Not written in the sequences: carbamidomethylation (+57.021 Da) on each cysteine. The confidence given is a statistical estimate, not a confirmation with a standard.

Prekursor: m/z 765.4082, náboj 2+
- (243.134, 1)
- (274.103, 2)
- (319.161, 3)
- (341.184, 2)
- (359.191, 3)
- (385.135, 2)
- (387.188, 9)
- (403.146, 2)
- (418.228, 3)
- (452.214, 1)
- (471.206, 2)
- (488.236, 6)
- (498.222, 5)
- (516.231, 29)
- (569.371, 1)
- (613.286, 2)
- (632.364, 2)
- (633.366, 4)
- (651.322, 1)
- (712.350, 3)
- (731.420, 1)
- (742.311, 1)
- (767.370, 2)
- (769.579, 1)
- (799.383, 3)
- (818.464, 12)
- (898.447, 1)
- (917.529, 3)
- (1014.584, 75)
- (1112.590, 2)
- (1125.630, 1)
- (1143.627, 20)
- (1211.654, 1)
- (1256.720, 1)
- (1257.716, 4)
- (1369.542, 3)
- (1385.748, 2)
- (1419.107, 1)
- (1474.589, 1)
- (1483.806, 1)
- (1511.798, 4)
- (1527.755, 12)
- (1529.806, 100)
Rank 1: SGEIEPVSVK[+86.0368]VGDK
Assignment confidence: 90%
Alternative assignments: n/a
Formula: C66H112N16O25; Error: +2.2 ppm; Cleavages seen: 10 of 13; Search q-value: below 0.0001; Stretches of unproven order: S1-G2, G12-K14
Annotation:
- (243.134, 1) internal-EI
- (274.103, 2) b(3)
- (319.161, 3) y(3)
- (341.184, 2) ?
- (359.191, 3) a(4)
- (385.135, 2) ?
- (387.188, 9) b(4)
- (403.146, 2) ?
- (418.228, 3) y(4)
- (452.214, 1) ?
- (471.206, 2) ?
- (488.236, 6) a(5)
- (498.222, 5) b(5)-H2O
- (516.231, 29) b(5)
- (569.371, 1) ?
- (613.286, 2) b(6)
- (632.364, 2) y(5)
- (633.366, 4) ?
- (651.322, 1) ?
- (712.350, 3) b(7)
- (731.420, 1) y(6)
- (742.311, 1) ?
- (767.370, 2) ?
- (769.579, 1) ?
- (799.383, 3) b(8)
- (818.464, 12) y(7)
- (898.447, 1) b(9)
- (917.529, 3) y(8)
- (1014.584, 75) y(9)
- (1112.590, 2) b(10)
- (1125.630, 1) y(10)-H2O
- (1143.627, 20) y(10)
- (1211.654, 1) b(11)
- (1256.720, 1) y(11)
- (1257.716, 4) ?
- (1369.542, 3) ?
- (1385.748, 2) y(12)
- (1419.107, 1) ?
- (1474.589, 1) ?
- (1483.806, 1) ?
- (1511.798, 4) ?
- (1527.755, 12) ?
- (1529.806, 100) precursor

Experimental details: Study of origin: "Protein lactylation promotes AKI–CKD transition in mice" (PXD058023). Sample: Mus musculus. Sample details: material: kidney. The peptides result from digestion with trypsin. Acquisition was done on timsTOF Pro. Charge deconvolution was applied to those fragments whose charge was readable.